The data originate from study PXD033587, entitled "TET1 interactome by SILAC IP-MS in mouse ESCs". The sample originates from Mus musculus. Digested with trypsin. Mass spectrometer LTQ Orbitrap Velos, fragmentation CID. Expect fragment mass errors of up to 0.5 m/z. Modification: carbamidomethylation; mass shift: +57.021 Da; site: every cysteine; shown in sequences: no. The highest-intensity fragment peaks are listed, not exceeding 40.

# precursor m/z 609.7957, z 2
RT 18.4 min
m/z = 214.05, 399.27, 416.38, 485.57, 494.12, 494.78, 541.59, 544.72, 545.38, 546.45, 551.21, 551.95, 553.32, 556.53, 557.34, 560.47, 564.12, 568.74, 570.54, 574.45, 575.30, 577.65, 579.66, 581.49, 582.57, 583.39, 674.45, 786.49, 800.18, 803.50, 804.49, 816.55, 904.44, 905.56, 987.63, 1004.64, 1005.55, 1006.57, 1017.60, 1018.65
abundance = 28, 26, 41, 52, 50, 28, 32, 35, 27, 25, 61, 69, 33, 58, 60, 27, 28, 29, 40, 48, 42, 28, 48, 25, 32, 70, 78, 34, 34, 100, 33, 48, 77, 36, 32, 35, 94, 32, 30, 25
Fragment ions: y5 at 674.45 | y6 at 803.50 | y7 at 904.44 | y8 at 1005.55 | y9 2+ at 560.47 | b2 at 214.05 | b4-NH3 at 399.27 | y3 or b4 at 416.38 | y4 or b5 at 545.38 | y6 isotope at 804.49 | y7 isotope at 905.56 | y8 isotope at 1006.57
Peptide candidates: {"VNTTEEENFK[Label:13C(6)15N(2)]": "confident, 99%"}
Modified residues: a heavy SILAC label on K10
Elemental formula: C45[13C]6H79N11[15N]2O21
Theoretical neutral mass: 1217.5655 Da
Precursor mass error: +9.3 ppm
Bond coverage: 5 of 9
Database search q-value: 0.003
From protein: Probable helicase senataxin (Setx, A2AKX3)
Position in protein: 659-668